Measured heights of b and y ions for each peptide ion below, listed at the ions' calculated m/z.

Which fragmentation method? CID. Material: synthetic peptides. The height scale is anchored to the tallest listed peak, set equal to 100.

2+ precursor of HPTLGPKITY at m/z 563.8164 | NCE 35
[182.081,10] y1
[235.119,100] b2
[283.129,26] y2
[336.167,2] b3
[366.214,2] b7^2+
[396.213,7] y3
[422.756,27] b8^2+
[449.251,5] b4
[473.279,43] b9^2+
[495.287,81] y9^2+
[506.272,6] b5
[524.308,1] y4
[603.325,2] b6
[621.361,6] y5
[678.382,12] y6
[731.420,13] b7
[791.466,13] y7
[844.504,11] b8
[892.514,67] y8
[945.552,4] b9
[989.567,20] y9

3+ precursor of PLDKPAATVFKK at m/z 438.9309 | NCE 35
[138.108,1] y2^2+
[147.113,17] y1
[211.144,16] b2
[211.642,7] y3^2+
[227.637,5] b4^2+
[261.176,7] y4^2+
[275.208,5] y2
[276.163,18] b5^2+
[311.682,16] b6^2+
[326.171,14] b3
[347.218,26] y6^2+
[382.737,10] y7^2+
[397.724,11] b8^2+
[422.276,42] y3
[431.263,66] y8^2+
[447.258,3] b9^2+
[454.266,7] b4
[495.311,22] y9^2+
[520.792,13] b10^2+
[521.345,25] y4
[551.319,11] b5
[552.824,100] y10^2+
[584.840,39] b11^2+
[609.366,63] y11^2+
[622.356,18] b6
[693.393,20] b7
[764.466,5] y7
[794.441,5] b8
[861.519,13] y8
[893.509,9] b9
[1040.578,17] b10

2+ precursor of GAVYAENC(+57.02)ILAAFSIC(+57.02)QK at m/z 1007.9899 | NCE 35
[391.198,2] b4
[435.202,38] y3
[462.235,5] b5
[519.276,7] y9^2+
[548.286,16] y4
[575.818,3] y10^2+
[591.277,7] b6
[635.318,90] y5
[655.833,5] y11^2+
[705.320,8] b7
[712.855,7] y12^2+
[777.376,5] y13^2+
[782.387,97] y6
[812.895,8] y14^2+
[853.424,92] y7
[865.351,11] b8
[894.426,38] y15^2+
[924.461,100] y8
[943.961,31] y16^2+
[978.435,23] b9
[979.479,59] y17^2+
[1037.545,62] y9
[1091.519,38] b10
[1150.629,28] y10
[1162.556,43] b11
[1233.593,52] b12
[1310.660,23] y11
[1380.662,56] b13
[1424.703,21] y12
[1467.694,10] b14
[1553.745,15] y13
[1580.778,11] b15
[1624.782,10] y14
[1740.808,5] b16
[1787.845,2] y15
[1868.867,7] b17

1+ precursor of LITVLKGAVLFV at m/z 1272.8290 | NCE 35
[427.292,4] b4
[540.376,6] b5
[668.471,7] b6
[725.492,8] b7
[733.461,5] y7
[796.529,17] b8
[846.545,6] y8
[895.598,53] b9
[945.613,2] y9
[1008.682,68] b10
[1046.661,3] y10
[1155.750,100] b11

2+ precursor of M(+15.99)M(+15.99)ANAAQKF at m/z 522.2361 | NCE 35
[166.086,9] y1
[247.142,7] y4^2+
[294.181,59] y2
[295.078,30] b2
[366.115,16] b3
[422.240,30] y3
[439.697,36] b8^2+
[448.718,18] y8^2+
[480.158,11] b4
[493.277,30] y4
[551.195,27] b5
[564.314,16] y5
[622.232,39] b6
[678.357,36] y6
[749.394,57] y7
[750.291,100] b7
[878.386,11] b8
[896.429,11] y8

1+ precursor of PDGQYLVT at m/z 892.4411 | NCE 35
[270.108,4] b3
[398.167,13] b4
[561.230,27] b5
[674.314,56] b6
[680.361,1] y6
[773.383,100] b7

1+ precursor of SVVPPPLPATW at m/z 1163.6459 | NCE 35
[474.235,2] y4
[684.372,3] y6
[690.419,4] b7
[781.424,5] y7
[878.477,100] y8
[959.556,4] b10
[977.545,5] y9

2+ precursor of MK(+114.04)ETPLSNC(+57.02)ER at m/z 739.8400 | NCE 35
[304.162,1] y2
[374.186,18] b2
[464.192,6] y3
[503.228,26] b3
[578.235,11] y4
[604.276,35] b4
[665.267,26] y5
[674.320,14] y10^2+
[778.351,3] y6
[814.413,11] b6
[875.404,100] y7
[901.445,5] b7
[976.452,44] y8
[1015.488,4] b8
[1105.494,54] y9
[1175.518,1] b9
[1304.561,3] b10

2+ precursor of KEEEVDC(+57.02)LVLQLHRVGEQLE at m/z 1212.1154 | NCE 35
[389.203,1] y3
[516.230,2] b4
[575.267,1] y5
[615.298,7] b5
[674.336,9] y6
[710.899,2] y12^2+
[730.325,36] b6
[797.401,1] b13^2+
[830.437,58] y7
[847.456,5] y14^2+
[875.451,14] b14^2+
[890.356,5] b7
[904.970,3] y15^2+
[924.985,25] b15^2+
[953.496,13] b16^2+
[954.504,7] y16^2+
[967.496,68] y8
[1003.440,15] b8
[1018.018,43] b17^2+
[1019.025,18] y17^2+
[1080.580,56] y9
[1082.047,52] b18^2+
[1083.547,24] y18^2+
[1102.509,30] b9
[1138.589,100] b19^2+
[1148.068,20] y19^2+
[1215.593,4] b10
[1321.722,63] y11
[1343.651,20] b11
[1420.791,30] y12
[1456.735,22] b12
[1533.875,9] y13
[1593.794,28] b13
[1693.905,49] y14
[1749.895,16] b14
[1808.932,15] y15
[1848.964,6] b15
[1905.985,1] b16
[1908.001,6] y16

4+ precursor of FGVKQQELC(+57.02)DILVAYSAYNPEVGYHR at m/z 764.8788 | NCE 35
[304.166,2] b3
[312.178,2] y2
[344.692,1] b6^2+
[409.214,3] b7^2+
[429.217,6] y7^2+
[432.261,2] b4
[465.756,3] b8^2+
[475.241,2] y3
[486.238,5] y8^2+
[532.263,9] y4
[542.595,3] y14^3+
[545.771,4] b9^2+
[560.319,3] b5
[567.770,15] y9^2+
[580.290,2] y15^3+
[603.285,41] b10^2+
[631.331,7] y5
[646.805,41] y11^2+
[659.827,31] b11^2+
[688.378,6] b6
[709.670,13] y18^3+
[716.369,35] b12^2+
[728.336,100] y12^2+
[747.365,19] y19^3+
[790.379,3] y20^3+
[801.421,20] b14^2+
[813.389,91] y14^2+
[817.420,8] b7
[857.426,23] y7
[869.931,69] y15^2+
[875.752,3] y22^3+
[882.953,7] b15^2+
[918.450,6] y23^3+
[926.469,17] b16^2+
[930.504,9] b8
[951.473,3] y24^3+
[961.988,4] b17^2+
[970.480,3] y25^3+
[971.469,12] y8
[983.987,9] y17^2+
[1043.519,4] b18^2+
[1064.002,20] y18^2+
[1090.535,4] b9
[1100.541,3] b19^2+
[1120.544,3] y19^2+
[1134.533,5] y9
[1205.570,2] y10
[1318.646,2] b11

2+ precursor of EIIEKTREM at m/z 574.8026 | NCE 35
[243.134,27] b2
[279.101,3] y2
[332.676,8] y5^2+
[356.218,8] b3
[397.197,8] y6^2+
[435.202,26] y3
[453.739,100] y7^2+
[485.261,12] b4
[500.277,53] b8^2+
[510.281,51] y8^2+
[536.250,59] y4
[613.356,2] b5
[664.345,52] y5
[714.403,4] b6
[793.387,62] y6
[870.504,9] b7
[906.471,33] y7
[999.547,1] b8
[1019.555,1] y8